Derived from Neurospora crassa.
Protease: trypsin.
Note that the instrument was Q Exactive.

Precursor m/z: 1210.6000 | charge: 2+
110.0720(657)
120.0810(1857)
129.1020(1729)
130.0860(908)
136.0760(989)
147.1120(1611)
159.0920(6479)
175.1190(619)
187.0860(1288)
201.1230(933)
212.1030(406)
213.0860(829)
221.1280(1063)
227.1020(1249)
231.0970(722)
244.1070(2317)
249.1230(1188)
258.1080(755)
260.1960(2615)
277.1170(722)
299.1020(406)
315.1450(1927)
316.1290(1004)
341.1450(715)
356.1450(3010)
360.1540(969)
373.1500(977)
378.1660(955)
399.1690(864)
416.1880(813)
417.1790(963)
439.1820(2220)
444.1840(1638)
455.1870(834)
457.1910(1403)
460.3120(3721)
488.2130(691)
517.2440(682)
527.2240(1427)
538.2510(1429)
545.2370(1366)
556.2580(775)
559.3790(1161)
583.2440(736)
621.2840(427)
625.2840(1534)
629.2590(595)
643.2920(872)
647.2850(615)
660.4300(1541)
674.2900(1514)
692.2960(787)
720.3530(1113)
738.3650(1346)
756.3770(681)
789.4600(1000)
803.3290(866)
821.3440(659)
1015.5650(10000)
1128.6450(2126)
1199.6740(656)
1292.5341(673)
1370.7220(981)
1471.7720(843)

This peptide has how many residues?
The peptide is 22 residues long.

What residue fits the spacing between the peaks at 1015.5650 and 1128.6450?
Here the gap is 113.0800, a match for leucine or isoleucine (L/I) with its residue mass of 113.0841.

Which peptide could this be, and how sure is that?
  AGWETFEQTGNALPEETVSILK (confident)

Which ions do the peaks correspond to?
120.08	Imm-F
129.10	y1-H2O
130.09	y1-NH3
147.11	y1
159.09	Imm-W
201.12	internal-TV
213.09	internal-ET-H2O
221.13	internal-TF-CO
227.10	internal-PE
231.10	internal-ET
244.11	internal-GW
249.12	internal-TF
258.11	internal-EQ
260.20	y2
277.12	internal-FE
315.15	b3
316.13	internal-WE
356.15	internal-PEE
360.15	internal-ETF-H2O
373.15	internal-GWE
378.17	internal-ETF
416.19	a4
444.18	b4
457.19	internal-PEET
460.31	y4
527.22	b5-H2O
545.24	b5
556.26	internal-PEETV
559.38	y5
643.29	internal-PEETVS
660.43	y6
674.29	b6-H2O
692.30	b6
789.46	y7
803.33	b7-H2O
821.34	b7
1015.57	y9
1128.65	y10
1199.67	y11
1292.53	b12
1471.77	y14